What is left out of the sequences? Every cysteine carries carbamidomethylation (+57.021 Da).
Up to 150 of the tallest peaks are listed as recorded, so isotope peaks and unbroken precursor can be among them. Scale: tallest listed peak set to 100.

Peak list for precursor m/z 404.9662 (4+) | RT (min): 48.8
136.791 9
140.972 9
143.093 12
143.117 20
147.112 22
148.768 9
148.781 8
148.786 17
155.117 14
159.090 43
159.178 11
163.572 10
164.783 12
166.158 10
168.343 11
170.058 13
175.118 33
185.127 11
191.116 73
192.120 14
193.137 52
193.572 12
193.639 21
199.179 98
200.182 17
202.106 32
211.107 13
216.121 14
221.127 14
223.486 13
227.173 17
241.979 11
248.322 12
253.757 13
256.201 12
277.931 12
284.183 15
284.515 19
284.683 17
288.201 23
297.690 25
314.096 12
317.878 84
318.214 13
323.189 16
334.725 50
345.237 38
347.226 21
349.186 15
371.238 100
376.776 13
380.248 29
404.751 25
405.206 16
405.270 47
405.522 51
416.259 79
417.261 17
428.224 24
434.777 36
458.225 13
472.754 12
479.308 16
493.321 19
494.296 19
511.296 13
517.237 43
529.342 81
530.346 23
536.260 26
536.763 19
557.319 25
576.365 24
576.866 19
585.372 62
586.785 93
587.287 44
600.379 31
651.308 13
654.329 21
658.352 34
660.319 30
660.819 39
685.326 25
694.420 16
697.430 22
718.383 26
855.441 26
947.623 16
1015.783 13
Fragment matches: 147.11 (y1+ +K), 347.23 (y3+ +SL), 494.30 (y4+ +F), 718.38 (y6+ +SH), 855.44 (y7+ +H), 428.22 (y7++), 536.26 (y9++ +SE), 586.79 (y10++ +T), 660.32 (y11++ +F), 227.17 (b2+ +LI), 651.31 (y11-H2O++), 199.18 (a2+), 200.18 (a2+ isotope), 536.76 (y9++ isotope), 587.29 (y10++ isotope), 660.82 (y11++ isotope)
Sequences that fit:
#1 LIAFTSEHSHFSLK	0.99
Modified residues: none; Formula: C75H113N19O21; Theoretical neutral mass: 1615.8358 Da; Source protein: Glutamate decarboxylase 2 (GAD2, Q05329); Position in protein: 273-286; Taxon: Homo sapiens

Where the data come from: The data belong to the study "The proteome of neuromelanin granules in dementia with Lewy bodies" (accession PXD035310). Sampled organism(s): Homo sapiens. Digestion of the proteins employed trypsin. Spectra from Orbitrap Fusion Lumos, fragmentation method HCD.